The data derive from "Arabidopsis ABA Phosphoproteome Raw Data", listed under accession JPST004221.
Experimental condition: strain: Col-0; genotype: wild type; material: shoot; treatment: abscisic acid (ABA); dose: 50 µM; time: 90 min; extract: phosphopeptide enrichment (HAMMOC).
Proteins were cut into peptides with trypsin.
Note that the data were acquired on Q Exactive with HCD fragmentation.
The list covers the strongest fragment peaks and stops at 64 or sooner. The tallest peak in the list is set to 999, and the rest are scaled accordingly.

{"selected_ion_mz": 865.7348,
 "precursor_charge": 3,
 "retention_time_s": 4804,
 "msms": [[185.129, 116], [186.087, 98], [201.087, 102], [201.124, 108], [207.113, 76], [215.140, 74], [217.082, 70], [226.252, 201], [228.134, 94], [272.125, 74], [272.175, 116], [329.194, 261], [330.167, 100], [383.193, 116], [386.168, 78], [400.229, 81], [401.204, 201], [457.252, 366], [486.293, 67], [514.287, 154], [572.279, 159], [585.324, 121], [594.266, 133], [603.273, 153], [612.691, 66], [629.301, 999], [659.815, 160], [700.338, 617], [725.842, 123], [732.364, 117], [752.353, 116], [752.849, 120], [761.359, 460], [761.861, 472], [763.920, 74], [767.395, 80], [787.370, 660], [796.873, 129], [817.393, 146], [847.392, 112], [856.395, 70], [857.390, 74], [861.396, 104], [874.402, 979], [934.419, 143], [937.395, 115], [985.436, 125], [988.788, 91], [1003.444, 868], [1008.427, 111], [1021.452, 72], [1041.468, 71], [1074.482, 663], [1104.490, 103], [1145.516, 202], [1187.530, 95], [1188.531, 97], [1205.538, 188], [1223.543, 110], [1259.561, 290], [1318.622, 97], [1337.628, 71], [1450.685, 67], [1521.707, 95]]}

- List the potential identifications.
  ALSELAM(+15.99)DSSTTLNAAESSAGDGAGPR (0.99)

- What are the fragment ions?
  629.301: y7+ | 874.402: y10+ | 1003.444: y11+ | 1074.482: y12+ | 787.370: y9+ | 700.338: y8+ | 457.252: y5+ | 1259.561: y14+ | 329.194: y3+ | 1145.516: y13+ | 401.204: b4+ | 1205.538: b12-H2O+ | 572.279: y6+ | 514.287: b5+ | 934.419: b9+ | 985.436: y11-H2O+ | 585.324: b6+ | 732.364: b7+ | 185.129: b2+ | 383.193: b4-H2O+ | 272.175: y2+ | 847.392: b8+ | 1223.543: b12+ | 201.124: int(LS) | 1104.490: b11-H2O+ | 201.087: int(AE) | 330.167: int(LSE) | 186.087: int(NA) | 1318.622: b13-H2O+ | 1521.707: b15+ | 228.134: int(LN) | 400.229: y4+ | 386.168: int(NAAE) | 215.140: int(TL) | 272.125: int(AAE) | 1021.452: b10+ | 856.395: y10-H2O+ | 217.082: int(SE) | 1450.685: b14+ | 486.293: a5+

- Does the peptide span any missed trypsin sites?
  The peptide contains none.

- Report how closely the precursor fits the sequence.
  Theoretical m/z 865.7328; mass error +2.3 ppm.

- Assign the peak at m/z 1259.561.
  The annotation at m/z 1259.561 is y14+, which stands for the last 14 residues (NAAESSAGDGAGPR), charge 1+.